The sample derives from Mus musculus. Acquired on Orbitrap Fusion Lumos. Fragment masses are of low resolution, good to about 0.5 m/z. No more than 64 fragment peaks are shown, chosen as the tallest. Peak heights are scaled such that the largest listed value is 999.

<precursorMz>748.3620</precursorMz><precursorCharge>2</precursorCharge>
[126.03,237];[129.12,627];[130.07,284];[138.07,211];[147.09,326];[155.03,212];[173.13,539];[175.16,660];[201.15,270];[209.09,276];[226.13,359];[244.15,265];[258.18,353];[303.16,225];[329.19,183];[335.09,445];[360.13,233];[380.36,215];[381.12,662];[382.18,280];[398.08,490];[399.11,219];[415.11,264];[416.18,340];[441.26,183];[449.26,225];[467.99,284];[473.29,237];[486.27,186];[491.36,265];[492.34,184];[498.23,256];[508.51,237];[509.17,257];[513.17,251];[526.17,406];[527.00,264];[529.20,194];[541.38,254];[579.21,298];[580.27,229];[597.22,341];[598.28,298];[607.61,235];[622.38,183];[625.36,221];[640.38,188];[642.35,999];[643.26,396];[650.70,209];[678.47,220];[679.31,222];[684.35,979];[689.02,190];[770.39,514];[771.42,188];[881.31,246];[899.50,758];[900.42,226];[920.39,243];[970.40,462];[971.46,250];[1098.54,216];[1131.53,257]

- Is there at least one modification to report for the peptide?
  Yes, record cyclisation to pyroglutamate on the N-terminus.

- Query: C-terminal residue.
  R (arginine).

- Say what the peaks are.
  175.16: y1
303.16: y2
416.18: y3
642.35: y5
770.39: y6
899.50: y7
970.40: y8
1098.54: y9
226.13: b2
398.08: b4
526.17: b5
597.22: b6
625.36: y5-17
209.09: b2-17
381.12: b4-17
509.17: b5-17
579.21: b6-18
498.23: a5
643.26: y5 iso1
771.42: y6 iso1
900.42: y7 iso1
971.46: y8 iso1

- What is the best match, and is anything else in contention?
  (-17.03)-QNGDQAEQPELKR (prob. 0.99)

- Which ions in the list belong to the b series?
  b2, b4, b5 and b6.

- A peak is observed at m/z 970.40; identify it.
  What appears at m/z 970.40 is y8, namely the last 8 residues (AEQPELKR), charge 1+.

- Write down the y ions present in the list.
  y1, y2, y3, y5, y6, y7, y8 and y9.

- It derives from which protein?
  Forkhead box protein K2 (Foxk2, Q3UCQ1), residues 610 to 622.